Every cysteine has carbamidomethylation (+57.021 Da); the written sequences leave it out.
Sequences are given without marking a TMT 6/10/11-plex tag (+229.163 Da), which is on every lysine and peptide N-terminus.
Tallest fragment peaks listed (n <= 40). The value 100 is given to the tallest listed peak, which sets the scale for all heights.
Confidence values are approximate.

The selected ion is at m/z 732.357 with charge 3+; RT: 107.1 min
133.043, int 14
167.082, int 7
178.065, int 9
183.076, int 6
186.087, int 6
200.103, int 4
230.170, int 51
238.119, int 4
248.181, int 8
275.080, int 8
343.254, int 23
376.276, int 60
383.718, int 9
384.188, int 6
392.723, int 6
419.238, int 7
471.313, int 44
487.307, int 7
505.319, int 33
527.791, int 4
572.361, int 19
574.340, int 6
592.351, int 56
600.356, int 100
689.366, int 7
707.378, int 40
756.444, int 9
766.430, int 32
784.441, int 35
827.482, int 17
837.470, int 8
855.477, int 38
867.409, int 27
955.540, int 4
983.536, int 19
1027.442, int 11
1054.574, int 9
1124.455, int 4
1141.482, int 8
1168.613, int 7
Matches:
1) LQEPSAQANCCDSEK - 99%
Mods: only the fixed ones
Intensity explained: 92%
Cleavages seen: 13 of 14
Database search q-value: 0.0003
From protein: EMILIN-2 (EMILIN2, Q9BXX0)
Protein positions: 387-401
Protein's organism: Homo sapiens
Measured neutral mass: 2194.049 Da
Residues the ladder does not order: P4-S5
Matched peaks:
133.043  immonium C(cam)
186.087  internal AN
200.103  internal AQ
230.170  tag ion
275.080  internal NC
343.254  b1
376.276  y1
384.188  internal PSAQ
471.313  b2
487.307  y2-H2O
505.319  y2
572.361  a3
574.340  y3-H2O
592.351  y3
600.356  b3
689.366  y4-H2O
707.378  y4
756.444  a5
766.430  b5-H2O
784.441  b5
827.482  a6
837.470  b6-H2O
855.477  b6
867.409  y5
955.540  a7
983.536  b7
1027.442  y6
1054.574  b8
1124.455  y7-NH3
1141.482  y7
1168.613  b9

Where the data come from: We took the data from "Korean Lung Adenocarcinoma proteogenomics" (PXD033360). The sample comes from Homo sapiens. Conditions of this sample: material: lung tissue; clinical group: never-smoker lung adenocarcinoma without EGFR or ALK alteration; extract: tryptic peptides, high-pH reversed-phase fraction, global proteome; fraction: 23. For digestion, trypsin was used. The instrument in this experiment was Q Exactive; ions were fragmented by HCD.